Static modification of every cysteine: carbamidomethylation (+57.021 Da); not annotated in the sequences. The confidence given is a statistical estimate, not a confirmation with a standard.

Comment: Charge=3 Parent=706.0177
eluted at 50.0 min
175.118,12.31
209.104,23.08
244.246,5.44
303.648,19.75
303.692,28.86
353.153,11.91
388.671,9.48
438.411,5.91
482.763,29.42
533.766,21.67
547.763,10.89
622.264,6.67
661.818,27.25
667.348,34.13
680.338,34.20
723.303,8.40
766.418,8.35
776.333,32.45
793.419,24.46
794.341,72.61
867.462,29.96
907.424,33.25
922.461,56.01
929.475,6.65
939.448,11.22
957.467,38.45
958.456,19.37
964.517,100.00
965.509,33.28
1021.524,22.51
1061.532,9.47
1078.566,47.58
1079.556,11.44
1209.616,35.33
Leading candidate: HAYSYTAIMNPTVNSYKR - secure, 99%
Formula: C94H142N26O28S
Calculated mass: 2115.0208 Da
Error: +5.0 ppm
Bonds covered: 11 of 17
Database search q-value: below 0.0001
From protein: Glutamine synthetase (glnA, A0AAX1K149)
Location: 285-302
Ion assignments:
- 175.118: y1
- 209.104: b2
- 353.153: b6-H2O++
- 388.671: b7-H2O++
- 482.763: y8++
- 622.264: b5
- 667.348: y5
- 723.303: b6
- 766.418: y6
- 776.333: b7-H2O
- 794.341: b7
- 867.462: y7
- 907.424: b8
- 964.517: y8
- 1061.532: y9-NH3
- 1078.566: y9
- 1209.616: y10

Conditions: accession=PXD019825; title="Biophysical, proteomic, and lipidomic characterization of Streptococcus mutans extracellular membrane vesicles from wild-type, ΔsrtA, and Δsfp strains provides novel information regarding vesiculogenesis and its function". The sample was taken from Streptococcus mutans serotype C. The sample: material: cytoplasmic membrane; medium: Terleckyj defined medium; genotype: wild type. Cleaved with trypsin. Acquired on Q Exactive HF.